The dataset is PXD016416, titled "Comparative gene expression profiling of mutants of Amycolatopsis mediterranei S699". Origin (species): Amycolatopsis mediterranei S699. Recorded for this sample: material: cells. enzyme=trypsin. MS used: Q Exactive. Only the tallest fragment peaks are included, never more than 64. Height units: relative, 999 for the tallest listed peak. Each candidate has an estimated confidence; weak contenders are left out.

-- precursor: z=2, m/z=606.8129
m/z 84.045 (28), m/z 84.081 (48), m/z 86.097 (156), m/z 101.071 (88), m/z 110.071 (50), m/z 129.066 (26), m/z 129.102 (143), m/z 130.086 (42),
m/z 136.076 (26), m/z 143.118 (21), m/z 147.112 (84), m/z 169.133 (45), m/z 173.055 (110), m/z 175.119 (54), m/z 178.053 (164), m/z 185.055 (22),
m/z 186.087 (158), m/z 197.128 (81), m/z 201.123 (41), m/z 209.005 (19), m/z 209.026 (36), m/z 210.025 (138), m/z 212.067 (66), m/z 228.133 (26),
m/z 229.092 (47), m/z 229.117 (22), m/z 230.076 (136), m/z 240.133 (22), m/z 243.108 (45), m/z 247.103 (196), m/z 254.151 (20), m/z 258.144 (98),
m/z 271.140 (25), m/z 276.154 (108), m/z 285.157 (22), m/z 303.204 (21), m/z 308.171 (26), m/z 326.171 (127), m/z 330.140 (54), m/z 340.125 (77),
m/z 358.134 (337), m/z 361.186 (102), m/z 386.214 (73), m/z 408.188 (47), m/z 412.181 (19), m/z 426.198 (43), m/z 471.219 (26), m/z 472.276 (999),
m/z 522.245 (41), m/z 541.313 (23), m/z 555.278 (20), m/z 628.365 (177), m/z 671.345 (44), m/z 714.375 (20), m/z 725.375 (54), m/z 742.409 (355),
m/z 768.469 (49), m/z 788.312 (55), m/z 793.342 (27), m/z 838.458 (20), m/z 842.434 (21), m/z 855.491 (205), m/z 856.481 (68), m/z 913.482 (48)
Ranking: {"DGGQINGVPVEK": "99%"}
Modified residues: none
Chemical formula: C51H85N15O19
Share of listed intensity explained: 72%
Source protein: Threonine--tRNA ligase (thrS, A0A9R0UAJ9)
Location: 623-634
Organism: Amycolatopsis mediterranei
Observed mass: 1211.611 Da
Residues whose order the peaks leave open: D1-G2, G7-V8, P9-V10
Fragment matches: {"Imm-E-H2O": 84.05, "Imm-K-NH3": 84.08, "Imm-L/I": 86.10, "Imm-Q": 101.07, "y1-H2O": 129.10, "y1-NH3": 130.09, "y1": 147.11, "int VP-CO": 169.13, "b2": 173.06, "int GQ": 186.09, "int VP": 197.13, "int VE-CO": 201.12, "b3-H2O": 212.07, "int IN": 228.13, "int VE": 229.12, "b3": 230.08, "int GGQ": 243.11, "int GVP": 254.15, "y2-H2O": 258.14, "int NGV": 271.14, "y2": 276.15, "int ING": 285.16, "int PVE": 326.17, "a4": 330.14, "b4-H2O": 340.13, "b4": 358.13, "b5": 471.22, "y4": 472.28, "y6": 628.37, "y7-NH3": 725.38, "y7": 742.41, "y8-NH3": 838.46, "y8": 855.49}